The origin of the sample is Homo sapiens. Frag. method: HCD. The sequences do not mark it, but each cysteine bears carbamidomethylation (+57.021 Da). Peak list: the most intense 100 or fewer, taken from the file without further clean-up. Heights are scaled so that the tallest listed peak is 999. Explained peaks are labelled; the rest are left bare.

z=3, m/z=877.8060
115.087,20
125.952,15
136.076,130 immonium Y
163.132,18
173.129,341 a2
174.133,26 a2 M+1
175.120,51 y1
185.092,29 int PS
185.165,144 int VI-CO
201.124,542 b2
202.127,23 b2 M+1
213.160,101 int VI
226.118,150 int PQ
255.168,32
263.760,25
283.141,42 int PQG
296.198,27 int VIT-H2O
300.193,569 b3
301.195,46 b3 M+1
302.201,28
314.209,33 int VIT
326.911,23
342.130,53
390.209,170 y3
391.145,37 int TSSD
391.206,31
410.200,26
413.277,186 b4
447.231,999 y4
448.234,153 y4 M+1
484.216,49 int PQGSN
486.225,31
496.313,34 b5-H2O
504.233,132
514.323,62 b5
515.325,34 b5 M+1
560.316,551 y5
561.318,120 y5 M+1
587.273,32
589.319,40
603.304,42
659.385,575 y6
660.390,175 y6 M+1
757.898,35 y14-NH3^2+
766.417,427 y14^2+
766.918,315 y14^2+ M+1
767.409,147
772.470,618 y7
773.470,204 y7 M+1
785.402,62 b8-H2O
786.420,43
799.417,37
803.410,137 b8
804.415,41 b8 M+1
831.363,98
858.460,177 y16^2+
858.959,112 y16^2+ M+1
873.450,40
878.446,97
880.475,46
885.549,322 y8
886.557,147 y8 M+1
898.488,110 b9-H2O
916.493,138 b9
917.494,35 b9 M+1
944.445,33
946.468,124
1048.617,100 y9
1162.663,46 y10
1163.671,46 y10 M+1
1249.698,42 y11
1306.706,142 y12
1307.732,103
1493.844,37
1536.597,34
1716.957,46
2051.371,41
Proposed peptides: {"TVVITSSDLPSPQGSNYLIVLGSQR": "99%"}
Modifications: none; Theoretical neutral mass: 2630.3915 Da; Mass error: +1.8 ppm; Share of listed intensity explained: 85%; Backbone bonds with an ion: 18 of 24; Protein's organism: Homo sapiens; Residues whose order the peaks leave open: T1-V2, S6-D8, P10-S11, P12-Q13, S23-Q24